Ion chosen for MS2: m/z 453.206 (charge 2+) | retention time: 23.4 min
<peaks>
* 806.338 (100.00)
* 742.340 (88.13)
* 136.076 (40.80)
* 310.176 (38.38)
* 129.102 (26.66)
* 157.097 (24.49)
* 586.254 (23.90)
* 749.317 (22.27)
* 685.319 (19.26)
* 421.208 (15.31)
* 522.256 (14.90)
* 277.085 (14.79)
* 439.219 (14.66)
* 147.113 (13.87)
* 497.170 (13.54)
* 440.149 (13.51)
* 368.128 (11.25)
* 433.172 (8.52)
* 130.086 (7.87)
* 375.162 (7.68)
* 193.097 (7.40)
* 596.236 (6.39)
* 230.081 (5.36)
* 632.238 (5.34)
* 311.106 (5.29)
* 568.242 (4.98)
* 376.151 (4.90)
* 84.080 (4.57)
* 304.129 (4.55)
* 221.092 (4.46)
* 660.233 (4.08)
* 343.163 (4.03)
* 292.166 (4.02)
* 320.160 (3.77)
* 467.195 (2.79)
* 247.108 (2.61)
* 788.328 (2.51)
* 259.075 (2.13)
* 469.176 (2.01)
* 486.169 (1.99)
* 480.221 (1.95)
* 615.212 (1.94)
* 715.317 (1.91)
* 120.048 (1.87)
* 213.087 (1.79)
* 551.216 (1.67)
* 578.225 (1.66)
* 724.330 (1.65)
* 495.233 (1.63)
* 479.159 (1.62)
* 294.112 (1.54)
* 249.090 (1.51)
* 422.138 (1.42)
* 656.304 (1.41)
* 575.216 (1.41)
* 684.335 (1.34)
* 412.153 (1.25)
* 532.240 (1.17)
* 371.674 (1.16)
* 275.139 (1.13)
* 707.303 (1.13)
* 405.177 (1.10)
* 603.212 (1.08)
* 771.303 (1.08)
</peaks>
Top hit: VGYM[+15.9949]EYK (confident, 99%)
Elemental formula: C41H60N8O13S
Calculated monoisotopic mass: 904.4001 Da
Matched intensity: 89%
Bonds covered: 6 of 6
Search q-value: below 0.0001
Order taken from the database: none
Annotation: 806.34 y6; 742.34 y6-CH4SO; 136.08 Y immonium; 310.18 y2; 129.10 a2; 157.10 b2; 586.25 y4; 749.32 y5; 685.32 y5-CH4SO; 421.21 y3-H2O; 522.26 y4-CH4SO; 277.09 int M[+15.9949]E; 439.22 y3; 147.11 y1; 497.17 int GYM[+15.9949]E; 440.15 int YM[+15.9949]E; 368.13 int GYM[+15.9949]; 130.09 y1-NH3; 375.16 y5^2; 193.10 int GY-CO; 596.24 b5; 311.11 int YM[+15.9949]; 568.24 y4-H2O; 84.08 K-NH3 immonium; 221.09 int GY; 343.16 y5-CH4SO^2; 292.17 a3; 320.16 b3; 467.20 b4; 788.33 y6-H2O; 259.08 int M[+15.9949]E-H2O; 578.23 b5-H2O; 249.09 int M[+15.9949]E-CO; 422.14 int YM[+15.9949]E-H2O; 532.24 b5-CH4SO; 603.21 int YM[+15.9949]EY

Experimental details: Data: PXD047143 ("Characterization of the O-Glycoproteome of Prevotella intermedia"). Sample source (organism): Prevotella intermedia ATCC 25611 = DSM 20706. Sample details: strain: ATCC 25611. The peptides result from digestion with trypsin. The data come from Orbitrap Fusion Lumos.